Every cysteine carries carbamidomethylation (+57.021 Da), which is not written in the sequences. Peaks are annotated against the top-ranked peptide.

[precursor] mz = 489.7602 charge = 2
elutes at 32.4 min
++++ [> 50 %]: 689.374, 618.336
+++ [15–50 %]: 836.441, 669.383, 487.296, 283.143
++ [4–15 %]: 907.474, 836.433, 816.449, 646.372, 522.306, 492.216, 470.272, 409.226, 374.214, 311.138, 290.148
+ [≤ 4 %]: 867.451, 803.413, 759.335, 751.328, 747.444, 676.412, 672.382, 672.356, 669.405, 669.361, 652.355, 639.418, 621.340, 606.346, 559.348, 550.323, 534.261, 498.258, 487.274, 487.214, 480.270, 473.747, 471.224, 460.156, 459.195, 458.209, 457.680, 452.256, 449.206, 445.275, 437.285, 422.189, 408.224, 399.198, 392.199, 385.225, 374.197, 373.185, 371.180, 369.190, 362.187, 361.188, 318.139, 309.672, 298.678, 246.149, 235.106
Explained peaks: y3 +QAR at 374.214, y4 +L at 487.296, y5 +M at 618.336, y5 2+ at 309.672, y6 +A at 689.374, y7 +F at 836.441, y8 +A at 907.474, b3 +AAF at 290.148, b4 +A at 361.188, y4-NH3 at 470.272
Possible sequences: {"AAFAMLQAR": "firm, 99%"}
Modified residues: none
Precursor error: -5.9 ppm
Explained intensity: 55%
Bonds covered: 6 of 8
From protein: Leucyl aminopeptidase (CCNA_03032, A0A0H3CDR6)
Residues: 455-463
Taxon: Caulobacter vibrioides

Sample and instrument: The sample derives from Caulobacter vibrioides NA1000. Sample conditions: strain: NA1000; medium: PYE. Proteolysis was carried out with trypsin. Mass spectrometer used: timsTOF Pro.